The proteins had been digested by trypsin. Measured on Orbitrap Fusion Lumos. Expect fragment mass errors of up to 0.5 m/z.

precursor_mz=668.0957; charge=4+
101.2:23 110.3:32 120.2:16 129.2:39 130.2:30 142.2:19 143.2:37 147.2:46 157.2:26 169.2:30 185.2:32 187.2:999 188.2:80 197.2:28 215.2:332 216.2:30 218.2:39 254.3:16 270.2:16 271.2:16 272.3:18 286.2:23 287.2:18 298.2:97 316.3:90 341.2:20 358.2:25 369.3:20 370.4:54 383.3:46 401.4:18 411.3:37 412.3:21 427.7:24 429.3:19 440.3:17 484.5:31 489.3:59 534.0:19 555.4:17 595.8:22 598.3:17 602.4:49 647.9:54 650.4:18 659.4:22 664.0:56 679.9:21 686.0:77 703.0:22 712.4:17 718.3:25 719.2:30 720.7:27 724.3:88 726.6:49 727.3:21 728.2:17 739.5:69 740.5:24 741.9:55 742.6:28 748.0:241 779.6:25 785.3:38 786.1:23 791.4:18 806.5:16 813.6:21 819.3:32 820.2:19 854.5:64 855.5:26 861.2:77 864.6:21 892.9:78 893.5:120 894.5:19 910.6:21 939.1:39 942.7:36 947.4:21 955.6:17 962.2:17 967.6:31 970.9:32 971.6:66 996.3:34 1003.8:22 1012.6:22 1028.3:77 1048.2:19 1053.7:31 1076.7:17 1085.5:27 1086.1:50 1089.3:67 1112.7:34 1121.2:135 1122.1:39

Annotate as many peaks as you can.
147.2 = y1+ | 218.2 = y2+ | 489.3 = y5+ | 739.5 = y7+ | 854.5 = y8+ | 967.6 = y9+ | 864.6 = y15++ | 724.3 = y20+++ | 1121.2 = y21++ | 748.0 = y21+++ | 215.2 = b2+ | 316.3 = b3+ | 129.2 = y1-H2O+ | 197.2 = b2-H2O+ | 298.2 = b3-H2O+ | 411.3 = b4-H2O+ | 187.2 = a2+ | 740.5 = y7+ M+1

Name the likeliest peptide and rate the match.
TLTIADNGVGM(ox)NRDEVIDHLGTIAK [confident]

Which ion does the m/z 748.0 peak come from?
The signal at m/z 748.0 is annotated y21+++: the last 21 residues (ADNGVGMNRDEVIDHLGTIAK), charge 3+.